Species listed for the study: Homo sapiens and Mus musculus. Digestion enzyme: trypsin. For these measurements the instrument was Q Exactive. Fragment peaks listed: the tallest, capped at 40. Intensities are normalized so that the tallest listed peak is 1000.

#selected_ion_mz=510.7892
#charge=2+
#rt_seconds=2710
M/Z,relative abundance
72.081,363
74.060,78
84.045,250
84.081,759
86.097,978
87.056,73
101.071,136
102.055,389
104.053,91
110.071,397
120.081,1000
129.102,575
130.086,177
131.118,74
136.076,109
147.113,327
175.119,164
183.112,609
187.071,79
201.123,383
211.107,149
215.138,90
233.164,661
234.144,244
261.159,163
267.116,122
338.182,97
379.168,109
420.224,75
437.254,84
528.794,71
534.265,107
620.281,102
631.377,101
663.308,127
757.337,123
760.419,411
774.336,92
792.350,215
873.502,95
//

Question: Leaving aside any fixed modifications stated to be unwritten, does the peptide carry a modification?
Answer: The answer is no.

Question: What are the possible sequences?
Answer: FLEENKIK (confidence 99%)

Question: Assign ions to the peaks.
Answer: 120.08 is imm(F), 86.10 is imm(L/I), 84.08 is imm(K-NH3), 233.16 is a2, 129.10 is y1-H2O, 760.42 is y6, 102.06 is imm(E), 147.11 is y1, 84.05 is imm(E-H2O), 130.09 is y1-NH3, 261.16 is b2, 631.38 is y5, 873.50 is y7, 437.25 is y7(2+), 87.06 is imm(N)
Probable co-eluting peptide: EVEENWSK/2 at m/z 510.73, with 234.14 is y2, 420.22 is y3, 534.27 is y4, 663.31 is y5, 792.35 is y6